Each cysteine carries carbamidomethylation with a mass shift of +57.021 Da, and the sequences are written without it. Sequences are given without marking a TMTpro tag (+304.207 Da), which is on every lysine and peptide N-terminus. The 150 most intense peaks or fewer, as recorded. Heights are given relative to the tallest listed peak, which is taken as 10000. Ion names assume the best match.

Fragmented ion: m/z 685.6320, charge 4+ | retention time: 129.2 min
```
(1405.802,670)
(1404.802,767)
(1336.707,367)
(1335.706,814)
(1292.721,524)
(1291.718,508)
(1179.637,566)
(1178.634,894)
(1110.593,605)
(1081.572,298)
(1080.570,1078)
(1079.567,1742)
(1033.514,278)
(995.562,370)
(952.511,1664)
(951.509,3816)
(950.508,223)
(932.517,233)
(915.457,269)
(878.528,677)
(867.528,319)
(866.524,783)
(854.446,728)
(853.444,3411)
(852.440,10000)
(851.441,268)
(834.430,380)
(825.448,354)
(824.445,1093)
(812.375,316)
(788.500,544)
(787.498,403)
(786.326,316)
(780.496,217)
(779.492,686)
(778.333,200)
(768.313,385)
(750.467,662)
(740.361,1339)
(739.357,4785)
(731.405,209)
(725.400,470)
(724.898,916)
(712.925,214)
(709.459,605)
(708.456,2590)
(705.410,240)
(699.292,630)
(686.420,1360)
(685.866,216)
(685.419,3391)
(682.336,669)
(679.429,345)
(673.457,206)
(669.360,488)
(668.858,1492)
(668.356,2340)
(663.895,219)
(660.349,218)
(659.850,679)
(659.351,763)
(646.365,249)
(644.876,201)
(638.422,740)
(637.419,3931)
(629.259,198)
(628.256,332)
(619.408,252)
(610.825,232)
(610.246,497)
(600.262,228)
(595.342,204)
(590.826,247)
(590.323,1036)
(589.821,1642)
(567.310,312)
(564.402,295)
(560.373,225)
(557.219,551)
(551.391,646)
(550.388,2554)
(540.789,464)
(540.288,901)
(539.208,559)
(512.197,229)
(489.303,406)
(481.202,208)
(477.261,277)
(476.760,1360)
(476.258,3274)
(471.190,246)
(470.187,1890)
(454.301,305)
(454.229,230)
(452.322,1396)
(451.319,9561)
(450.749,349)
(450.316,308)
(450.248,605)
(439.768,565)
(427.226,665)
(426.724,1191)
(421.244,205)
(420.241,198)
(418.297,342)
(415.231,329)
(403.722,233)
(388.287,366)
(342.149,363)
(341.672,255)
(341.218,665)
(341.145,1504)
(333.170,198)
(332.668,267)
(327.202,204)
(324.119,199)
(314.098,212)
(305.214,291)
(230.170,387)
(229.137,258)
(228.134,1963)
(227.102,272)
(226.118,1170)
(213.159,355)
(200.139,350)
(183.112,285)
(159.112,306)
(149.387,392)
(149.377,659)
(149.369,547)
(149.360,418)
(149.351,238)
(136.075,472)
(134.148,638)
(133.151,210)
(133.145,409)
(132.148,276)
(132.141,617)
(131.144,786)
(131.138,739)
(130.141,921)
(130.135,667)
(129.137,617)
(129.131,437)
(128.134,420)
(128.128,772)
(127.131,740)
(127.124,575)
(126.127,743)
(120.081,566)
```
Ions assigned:
b5: 852.440
y1: 451.319
b4: 739.357
y3: 637.419
b6: 951.509
b5 13C: 853.444
y4: 708.456
y2: 550.388
y10++: 668.356
int VQ: 228.134
int PQDE: 470.187
b7: 1079.567
b6 13C: 952.511
int PQD: 341.145
y10++ 13C: 668.858
y1 13C: 452.322
b4 13C: 740.361
int PQ: 226.118
a5: 824.445
b7 13C: 1080.570
reporter ion: 130.141
y11++: 724.898
b8: 1178.634
y10: 1335.706
reporter ion: 131.144
y6: 866.524
reporter ion: 128.128
b10: 1404.802
y10-H2O++: 659.351
reporter ion: 126.127
reporter ion: 127.131
y3 13C: 638.422
reporter ion: 131.138
b5 13C2: 854.446
y5: 779.492
y10-H2O++ 13C: 659.850
b10 13C: 1405.802
b3: 682.336
reporter ion: 130.135
int LVQ: 341.218
y2 13C: 551.391
reporter ion: 134.148
reporter ion: 129.137
reporter ion: 132.141
y4 13C: 709.459
y8: 1110.593
reporter ion: 127.124
b8 13C: 1179.637
imm F: 120.081
int PQDES: 557.219
b9 13C: 1292.721
b9: 1291.718
y10++ 13C2: 669.360
y11++ 13C: 725.400
reporter ion: 129.131
reporter ion: 128.134
reporter ion: 133.145
b5-H2O: 834.430
y7: 995.562
y10 13C: 1336.707
int PQD 13C: 342.149
int LV: 213.159
a5 13C: 825.448
int VQ-CO: 200.139
int PQDESA: 628.256
y6 13C: 867.528
b2: 567.310
int QVII: 454.301
b7 13C2: 1081.572
whole tag: 305.214
reporter ion: 132.148
int VQ 13C: 229.137
y3-H2O: 619.408
int PQDE 13C: 471.190
y9-H2O++: 610.825
int IPQD: 454.229
y10-H2O++ 13C2: 660.349
y5 13C: 780.496
reporter ion: 133.151
int VQV: 327.202
int PQDESA 13C: 629.259
b1: 420.241
Ranking:
* DFDGLVQVIIPQDESAASVK (prob. 99%)
Modified residues: only the fixed ones
Elemental formula: C110[13C]14H201N25[15N]4O39
Calculated monoisotopic mass: 2738.4988 Da
Precursor error: +0.1 ppm
Matched intensity: 72%
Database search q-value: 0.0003
Source protein: Aspartate--tRNA ligase, mitochondrial (DARS2, Q6PI48)
Position in protein: 85-104
Species: Homo sapiens

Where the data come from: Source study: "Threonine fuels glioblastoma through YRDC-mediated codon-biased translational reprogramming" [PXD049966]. The biological material was derived from Homo sapiens. Protein cleavage by trypsin. Tandem mass spectra were obtained on Orbitrap Fusion Lumos by means of HCD fragmentation.